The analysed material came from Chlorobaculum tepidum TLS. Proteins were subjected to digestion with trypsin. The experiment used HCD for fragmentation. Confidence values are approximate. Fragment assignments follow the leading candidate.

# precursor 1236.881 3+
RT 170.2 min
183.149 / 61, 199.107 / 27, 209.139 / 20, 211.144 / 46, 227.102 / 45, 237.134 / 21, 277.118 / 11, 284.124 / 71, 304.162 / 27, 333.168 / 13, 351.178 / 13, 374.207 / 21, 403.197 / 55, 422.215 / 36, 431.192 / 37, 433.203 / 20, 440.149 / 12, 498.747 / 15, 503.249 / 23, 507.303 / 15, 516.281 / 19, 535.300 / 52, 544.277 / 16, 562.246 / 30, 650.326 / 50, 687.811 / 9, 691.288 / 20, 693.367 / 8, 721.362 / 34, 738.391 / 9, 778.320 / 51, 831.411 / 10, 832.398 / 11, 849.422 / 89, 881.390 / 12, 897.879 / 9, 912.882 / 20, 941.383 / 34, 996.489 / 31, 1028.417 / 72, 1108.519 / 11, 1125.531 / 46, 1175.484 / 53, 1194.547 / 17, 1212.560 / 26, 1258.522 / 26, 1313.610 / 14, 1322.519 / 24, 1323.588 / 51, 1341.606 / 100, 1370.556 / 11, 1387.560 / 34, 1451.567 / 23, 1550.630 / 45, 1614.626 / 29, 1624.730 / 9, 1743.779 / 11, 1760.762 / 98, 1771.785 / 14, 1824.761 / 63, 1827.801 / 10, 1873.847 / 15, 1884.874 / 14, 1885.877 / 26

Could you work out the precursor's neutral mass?
With 1.00728 as the proton mass, (m/z − 1.00728) × 3 = 3707.621 Da.

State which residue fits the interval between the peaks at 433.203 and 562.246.
The difference is 129.043, which corresponds to glutamate (E), residue mass 129.043.

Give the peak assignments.
183.149: int(LP-CO)
199.107: int(EP-CO)
209.139: a2
211.144: int(LP)
227.102: int(EP)
237.134: b2
277.118: int(FE)
284.124: int(PEG)
304.162: y2
333.168: b3-H2O
351.178: b3
374.207: int(PIY)
422.215: b4
431.192: int(PEGF)
433.203: y3
440.149: int(YEM(+15.99))
498.747: b9++
503.249: int(PIYE)
507.303: a5
535.300: b5
544.277: int(PEGFL)
562.246: y4
650.326: b6
691.288: y5
693.367: a7
721.362: b7
778.320: y6
831.411: b8-H2O
832.398: b8-NH3
849.422: b8
912.882: y14++
941.383: y7
996.489: b9
1028.417: y8
1125.531: b10
1175.484: y9
1194.547: b11-H2O
1212.560: b11
1258.522: y10-CH4SO
1313.610: a12
1322.519: y10
1323.588: b12-H2O
1341.606: b12
1387.560: y11-CH4SO
1451.567: y11
1550.630: y12-CH4SO
1614.626: y12
1624.730: b15
1760.762: y14-CH4SO
1771.785: b16
1824.761: y14
1873.847: y15-CH4SO
1884.874: b17
1885.877: b17 13C

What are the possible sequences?
1. HVNAIDAQFESEPEGFLPIYEM(+15.99)FSYSEEEER (very high, 99%)

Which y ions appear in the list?
y2, y3, y4, y5, y6, y7, y8, y9, y10, y11, y12 and y14.

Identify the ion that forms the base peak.
The signal at m/z 1341.606 is annotated b12: the first 12 residues (HVNAIDAQFESE), charge 1+.

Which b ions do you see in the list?
b2, b3, b4, b5, b6, b7, b8, b9, b10, b11, b12, b15, b16 and b17.

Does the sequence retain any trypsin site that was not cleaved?
The peptide contains none.